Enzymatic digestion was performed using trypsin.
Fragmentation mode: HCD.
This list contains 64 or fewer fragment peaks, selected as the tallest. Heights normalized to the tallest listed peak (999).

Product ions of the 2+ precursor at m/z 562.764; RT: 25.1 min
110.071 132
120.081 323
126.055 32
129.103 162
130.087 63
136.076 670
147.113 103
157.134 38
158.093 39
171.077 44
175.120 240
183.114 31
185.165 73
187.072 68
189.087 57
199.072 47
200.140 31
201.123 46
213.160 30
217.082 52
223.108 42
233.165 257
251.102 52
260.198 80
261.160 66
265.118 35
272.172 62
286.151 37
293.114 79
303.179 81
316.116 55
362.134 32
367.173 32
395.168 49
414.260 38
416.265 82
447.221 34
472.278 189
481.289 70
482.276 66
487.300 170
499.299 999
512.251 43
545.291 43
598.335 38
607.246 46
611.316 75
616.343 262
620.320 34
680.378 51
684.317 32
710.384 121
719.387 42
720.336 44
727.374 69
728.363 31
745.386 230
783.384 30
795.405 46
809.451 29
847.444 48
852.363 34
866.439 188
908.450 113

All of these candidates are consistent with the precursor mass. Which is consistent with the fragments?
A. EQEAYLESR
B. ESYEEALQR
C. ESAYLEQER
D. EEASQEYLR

The answer is ESYEEALQR, option B.

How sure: confident
Fragment assignments: immonium Y at 136.076, y5 at 616.343, y1 at 175.120, y6 at 745.386, y4 at 487.300, y7 at 908.450, y3 at 416.265, y2 at 303.179, y6-H2O at 727.374, a2 at 189.087, b2 at 217.082, b2-H2O at 199.072, y1-NH3 at 158.093, y5-H2O at 598.335, y2-NH3 at 286.151, b3-H2O at 362.134, y6-NH3 at 728.363